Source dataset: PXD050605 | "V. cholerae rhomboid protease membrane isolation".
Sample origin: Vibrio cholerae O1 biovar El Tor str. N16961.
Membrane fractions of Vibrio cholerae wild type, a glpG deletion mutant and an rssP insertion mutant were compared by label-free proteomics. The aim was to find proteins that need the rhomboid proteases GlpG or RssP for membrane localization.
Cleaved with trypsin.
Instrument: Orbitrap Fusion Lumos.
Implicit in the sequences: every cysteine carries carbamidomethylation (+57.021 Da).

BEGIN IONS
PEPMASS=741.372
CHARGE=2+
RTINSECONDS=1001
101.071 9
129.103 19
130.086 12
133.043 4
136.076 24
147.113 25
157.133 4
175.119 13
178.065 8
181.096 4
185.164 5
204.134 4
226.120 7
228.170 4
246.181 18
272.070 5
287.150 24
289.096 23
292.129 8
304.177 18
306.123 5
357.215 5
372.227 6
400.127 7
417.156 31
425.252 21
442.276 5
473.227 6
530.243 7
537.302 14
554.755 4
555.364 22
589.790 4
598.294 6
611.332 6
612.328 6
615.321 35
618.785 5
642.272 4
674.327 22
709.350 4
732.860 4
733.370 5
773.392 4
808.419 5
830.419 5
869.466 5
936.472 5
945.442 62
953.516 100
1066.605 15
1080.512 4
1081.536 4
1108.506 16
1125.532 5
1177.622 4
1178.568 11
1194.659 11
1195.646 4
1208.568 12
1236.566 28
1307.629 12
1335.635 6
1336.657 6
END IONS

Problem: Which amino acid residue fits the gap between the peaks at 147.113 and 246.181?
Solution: Peak-to-peak difference 99.068; matches valine (V), residue mass 99.068.

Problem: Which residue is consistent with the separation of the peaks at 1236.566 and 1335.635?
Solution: Difference 99.069, in line with valine (V) (residue mass 99.068).

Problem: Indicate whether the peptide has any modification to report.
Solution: Nope.

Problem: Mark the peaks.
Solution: immonium Q 101.071, y1-H2O 129.103, y1-NH3 130.086, immonium Y 136.076, y1 147.113, y2-H2O 228.170, y2 246.181, b2-NH3 287.150, int(YQ) 292.129, b2 304.177, y3-NH3 357.215, b9++ 473.227, y4 537.302, b10++ 554.755, y11++ 589.790, b11++ 618.785, b6 674.327, y6 709.350, parent-NH3++ 732.860, b7 773.392, y7 808.419, b8 830.419, b9 945.442, a10 1080.512, b10 1108.506, y11 1178.568, a11 1208.568, b11 1236.566, b12 1335.635

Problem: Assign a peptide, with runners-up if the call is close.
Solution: FRPGTDVGDYQVK (99%)

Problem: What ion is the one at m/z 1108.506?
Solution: At m/z 1108.506: b10, corresponding to the first 10 residues (FRPGTDVGDY), charge 1+.

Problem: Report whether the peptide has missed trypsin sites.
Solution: None present.

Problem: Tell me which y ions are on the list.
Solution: y1, y2, y4, y6, y7 and y11.